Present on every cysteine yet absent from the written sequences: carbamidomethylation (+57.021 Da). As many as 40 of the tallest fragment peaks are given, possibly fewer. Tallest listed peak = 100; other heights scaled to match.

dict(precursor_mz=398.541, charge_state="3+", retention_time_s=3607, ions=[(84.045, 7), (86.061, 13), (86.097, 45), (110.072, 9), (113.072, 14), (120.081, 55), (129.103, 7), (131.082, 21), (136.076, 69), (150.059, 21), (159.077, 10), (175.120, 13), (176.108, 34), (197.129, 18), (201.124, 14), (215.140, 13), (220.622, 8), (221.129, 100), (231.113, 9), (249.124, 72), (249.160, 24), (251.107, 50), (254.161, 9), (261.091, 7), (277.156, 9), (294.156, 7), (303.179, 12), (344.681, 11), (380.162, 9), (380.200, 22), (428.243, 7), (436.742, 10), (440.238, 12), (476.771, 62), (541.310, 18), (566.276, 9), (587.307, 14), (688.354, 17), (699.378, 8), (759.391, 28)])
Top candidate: GTYLATFHQR
Assignment confidence: confident, 99%
Species: Mus musculus
Observed mass: 1192.601 Da
Residues the ladder does not order: G1-T2
Peak annotations: 84.045 = Imm-Q-17, 86.097 = Imm-L/I, 110.072 = Imm-H, 120.081 = Imm-F, 131.082 = a2, 136.076 = Imm-Y, 159.077 = b2, 175.120 = y1, 220.622 = y3^2+, 221.129 = int(TF-28), 231.113 = int(TF-18), 249.124 = int(TF), 249.160 = int(YL-28), 277.156 = int(YL), 294.156 = y4^2+, 303.179 = y2, 344.681 = y5^2+, 380.200 = y6^2+, 436.742 = y7^2+, 440.238 = y3, 587.307 = y4, 688.354 = y5, 759.391 = y6

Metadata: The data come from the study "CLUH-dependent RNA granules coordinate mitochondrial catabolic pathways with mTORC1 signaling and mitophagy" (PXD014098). The sample analysed here came from Mus musculus. Recorded for this sample: material: primary hepatocytes; genotype: liver-specific Cluh knockout. Peptides were generated by digestion with trypsin. Acquisition: HCD on Q Exactive.